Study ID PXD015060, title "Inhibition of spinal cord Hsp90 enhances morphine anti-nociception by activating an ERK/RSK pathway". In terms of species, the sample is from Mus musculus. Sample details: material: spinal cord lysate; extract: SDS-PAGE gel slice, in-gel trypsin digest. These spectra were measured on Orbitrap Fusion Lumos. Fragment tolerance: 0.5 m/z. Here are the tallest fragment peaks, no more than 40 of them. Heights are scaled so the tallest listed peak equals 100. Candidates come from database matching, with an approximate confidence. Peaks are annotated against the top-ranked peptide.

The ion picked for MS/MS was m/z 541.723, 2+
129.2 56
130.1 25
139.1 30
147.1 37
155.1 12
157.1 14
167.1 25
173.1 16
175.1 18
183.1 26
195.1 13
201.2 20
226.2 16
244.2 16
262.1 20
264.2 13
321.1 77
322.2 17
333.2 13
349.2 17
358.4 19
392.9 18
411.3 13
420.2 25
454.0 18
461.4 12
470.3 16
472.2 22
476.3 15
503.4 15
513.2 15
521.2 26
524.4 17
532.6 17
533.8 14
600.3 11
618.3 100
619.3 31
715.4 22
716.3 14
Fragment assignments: 618.3 [y6], 129.2 [y1-H2O], 147.1 [y1], 619.3 [y6 13C], 183.1 [b2-H2O], 521.2 [y5], 420.2 [y4], 715.4 [y7], 262.1 [y2], 201.2 [b2], 358.4 [y7 2+], 392.9 [y8-H3PO4 2+], 532.6 [parent-H2O 2+], 173.1 [a2], 333.2 [y3], 600.3 [y6-H2O]
Possible identities:
  EAS[+79.9663]PPTSADK (0.99)
Monoisotopic mass: 1081.4329 Da
Backbone bonds with an ion: 8 of 9
Source protein: Microtubule-associated protein 2 (Map2, P20357)
Organism: Mus musculus
Precursor neutral mass: 1081.431 Da